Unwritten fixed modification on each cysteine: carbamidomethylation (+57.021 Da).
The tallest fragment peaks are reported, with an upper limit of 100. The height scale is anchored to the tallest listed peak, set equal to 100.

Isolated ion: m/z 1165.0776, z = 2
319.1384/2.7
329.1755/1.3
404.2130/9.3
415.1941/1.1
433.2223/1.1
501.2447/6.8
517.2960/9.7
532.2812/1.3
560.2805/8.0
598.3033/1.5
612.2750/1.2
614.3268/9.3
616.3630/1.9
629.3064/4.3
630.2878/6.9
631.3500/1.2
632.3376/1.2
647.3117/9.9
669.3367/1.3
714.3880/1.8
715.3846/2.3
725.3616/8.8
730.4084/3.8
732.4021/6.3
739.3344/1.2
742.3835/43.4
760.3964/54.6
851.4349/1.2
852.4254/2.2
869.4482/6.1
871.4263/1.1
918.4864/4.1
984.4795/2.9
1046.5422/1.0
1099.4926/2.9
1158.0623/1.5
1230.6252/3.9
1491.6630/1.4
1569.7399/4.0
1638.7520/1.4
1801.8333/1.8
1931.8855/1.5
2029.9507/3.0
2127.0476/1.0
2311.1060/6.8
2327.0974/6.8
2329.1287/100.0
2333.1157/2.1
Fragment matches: y(3) (404.2130); y(6) (760.3964); b(3) (329.1755); b(7) (742.3835); y(7)-H2O (871.4263)
Sequences that fit:
* SQLVAQDDSQRLVEQEVQEK | 0.60
Precursor neutral mass: 2328.141 Da

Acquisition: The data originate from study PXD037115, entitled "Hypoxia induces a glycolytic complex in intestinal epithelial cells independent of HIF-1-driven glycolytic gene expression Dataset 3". Sample species: Homo sapiens. Sample details: strain: Caco-2; material: cells. Digestion protease: trypsin. What were the spectra measured on? Q Exactive. Where isotope peaks gave a fragment's charge, it was converted to its singly charged m/z.